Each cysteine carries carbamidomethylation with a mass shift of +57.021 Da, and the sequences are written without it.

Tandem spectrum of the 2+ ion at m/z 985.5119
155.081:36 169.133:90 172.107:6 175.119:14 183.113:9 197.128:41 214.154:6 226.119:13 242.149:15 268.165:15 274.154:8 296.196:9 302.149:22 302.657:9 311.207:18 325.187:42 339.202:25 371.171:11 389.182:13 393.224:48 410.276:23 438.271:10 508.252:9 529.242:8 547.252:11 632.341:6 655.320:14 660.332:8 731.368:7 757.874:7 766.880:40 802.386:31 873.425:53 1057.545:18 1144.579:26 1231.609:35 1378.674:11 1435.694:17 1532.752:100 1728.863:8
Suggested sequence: AGIPVPGFSSALAFFDAFR
Probability correct: 99%
Mods: none
Molecular formula: C95H136N22O24
Precursor mass error: -0.3 ppm
Bond coverage: 14 of 18
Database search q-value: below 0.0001
Source protein: 6-phosphogluconate dehydrogenase, decarboxylating (EmuJ_000846400, A0A068Y8L0)
Location: 426-444
Residues whose order the peaks leave open: A1-I3, A11-L12, A17-F18
Fragment assignments:
155.081 36 internal PG
169.133 90 internal PV-CO
172.107 6 ?
175.119 14 y1
183.113 9 ?
197.128 41 internal PV
214.154 6 a3
226.119 13 ?
242.149 15 b3
268.165 15 internal GIP
274.154 8 ?
296.196 9 ?
302.149 22 internal PGF
302.657 9 ?
311.207 18 a4
325.187 42 ?
339.202 25 b4
371.171 11 ?
389.182 13 internal PGFS
393.224 48 y3
410.276 23 a5
438.271 10 b5
508.252 9 y4
529.242 8 ?
547.252 11 internal PGFSSA
632.341 6 ?
655.320 14 y5
660.332 8 ?
731.368 7 ?
757.874 7 y14-H2O^2+
766.880 40 y14^2+
802.386 31 y6
873.425 53 y7
1057.545 18 y9
1144.579 26 y10
1231.609 35 y11
1378.674 11 y12
1435.694 17 y13
1532.752 100 y14
1728.863 8 y16

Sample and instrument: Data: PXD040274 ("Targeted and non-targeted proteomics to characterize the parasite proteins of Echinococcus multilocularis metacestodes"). Origin (species): Echinococcus multilocularis. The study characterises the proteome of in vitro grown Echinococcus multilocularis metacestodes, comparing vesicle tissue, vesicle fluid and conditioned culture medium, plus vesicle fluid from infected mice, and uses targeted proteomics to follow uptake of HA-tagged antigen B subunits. Experimental condition: material: metacestode vesicle tissue; method: nanoLC C18, Q Exactive, data-dependent label-free. The peptides come from proteins digested with trypsin. Fragment ions were generated by HCD.